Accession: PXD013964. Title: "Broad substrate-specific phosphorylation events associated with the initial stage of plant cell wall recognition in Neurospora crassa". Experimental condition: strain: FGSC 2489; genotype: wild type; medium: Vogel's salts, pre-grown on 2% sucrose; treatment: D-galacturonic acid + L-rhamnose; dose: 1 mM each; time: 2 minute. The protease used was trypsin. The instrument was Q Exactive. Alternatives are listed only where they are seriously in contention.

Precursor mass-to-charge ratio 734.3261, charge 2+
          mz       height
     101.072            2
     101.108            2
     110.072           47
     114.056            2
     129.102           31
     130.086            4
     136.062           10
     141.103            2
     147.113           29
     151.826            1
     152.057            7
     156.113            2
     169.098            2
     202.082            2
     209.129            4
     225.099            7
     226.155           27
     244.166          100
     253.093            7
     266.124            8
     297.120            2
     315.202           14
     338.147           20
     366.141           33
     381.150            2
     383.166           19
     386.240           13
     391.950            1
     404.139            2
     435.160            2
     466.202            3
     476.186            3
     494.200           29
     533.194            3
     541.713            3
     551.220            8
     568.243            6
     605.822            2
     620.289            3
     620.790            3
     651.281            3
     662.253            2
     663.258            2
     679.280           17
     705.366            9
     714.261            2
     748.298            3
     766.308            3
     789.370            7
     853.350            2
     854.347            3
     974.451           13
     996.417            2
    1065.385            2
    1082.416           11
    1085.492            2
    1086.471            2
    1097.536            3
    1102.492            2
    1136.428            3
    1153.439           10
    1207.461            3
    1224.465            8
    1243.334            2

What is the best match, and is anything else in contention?
[+42.0106]-ADHQGQSSNDAAPK
Confidence in the match: very high

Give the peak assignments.
imm(Q) = 101.072, imm(K) = 101.108, imm(H) = 110.072, b1 = 114.056, y1-H2O = 129.102, y1-NH3 = 130.086, internal AP-CO = 141.103, y1 = 147.113, internal AP = 169.098, internal SN = 202.082, internal DH-CO = 225.099, y2-H2O = 226.155, y2 = 244.166, internal DH = 253.093, internal HQ = 266.124, y3 = 315.202, a3 = 338.147, b3 = 366.141, internal DHQ = 381.150, y4 = 386.240, internal SSND = 404.139, a4 = 466.202, b4-H2O = 476.186, b4 = 494.200, b10-NH3^2+ = 533.194, b10^2+ = 541.713, b5 = 551.220, y12^2+ = 620.289, y12^2+ isotope = 620.790, a6 = 651.281, b6-NH3 = 662.253, b6 = 679.280, b7-H2O = 748.298, b7 = 766.308, y8 = 789.370, b8 = 853.350, y10 = 974.451, b10-NH3 = 1065.385, b10 = 1082.416, y11-NH3 = 1085.492, b11-NH3 = 1136.428, b11 = 1153.439, b12-NH3 = 1207.461

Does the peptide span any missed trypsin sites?
Zero missed sites.